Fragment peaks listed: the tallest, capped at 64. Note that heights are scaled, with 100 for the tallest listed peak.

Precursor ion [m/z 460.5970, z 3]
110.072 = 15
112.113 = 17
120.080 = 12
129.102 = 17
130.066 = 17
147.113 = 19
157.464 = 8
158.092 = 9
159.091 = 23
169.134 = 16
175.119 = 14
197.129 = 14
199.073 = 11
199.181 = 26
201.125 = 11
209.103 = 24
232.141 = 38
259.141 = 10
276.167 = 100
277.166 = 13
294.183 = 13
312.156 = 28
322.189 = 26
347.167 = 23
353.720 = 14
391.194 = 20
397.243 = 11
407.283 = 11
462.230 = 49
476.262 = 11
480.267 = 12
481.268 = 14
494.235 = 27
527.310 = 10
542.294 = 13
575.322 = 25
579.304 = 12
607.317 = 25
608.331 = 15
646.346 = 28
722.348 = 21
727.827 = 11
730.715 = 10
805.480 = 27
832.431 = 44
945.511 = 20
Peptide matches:
1) LLAHIWALADTR - 0.99
Modified residues: none; Elemental formula: C64H102N18O16; Calculated mass: 1378.7721 Da; Error: -2.1 ppm; Bonds covered: 7 of 11; Specificity: one end was not made by the enzyme; Stretches of unproven order: L1-H4, A7-L8
Interpreted peaks:
175.119  y1
276.167  y2
391.194  y3
462.230  y4
646.346  y6
832.431  y7
945.511  y8
158.092  y1-NH3
259.141  y2-NH3
199.181  a2
209.103  int AH
322.189  int LAH
110.072  imm H
159.091  imm W

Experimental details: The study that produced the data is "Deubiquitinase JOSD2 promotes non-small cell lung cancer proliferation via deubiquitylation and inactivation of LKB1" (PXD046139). The sample comes from Homo sapiens. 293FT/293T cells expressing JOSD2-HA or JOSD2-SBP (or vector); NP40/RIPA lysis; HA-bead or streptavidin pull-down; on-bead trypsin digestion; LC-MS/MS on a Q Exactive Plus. Proteolysis: trypsin. These are HCD spectra acquired on Q Exactive Plus.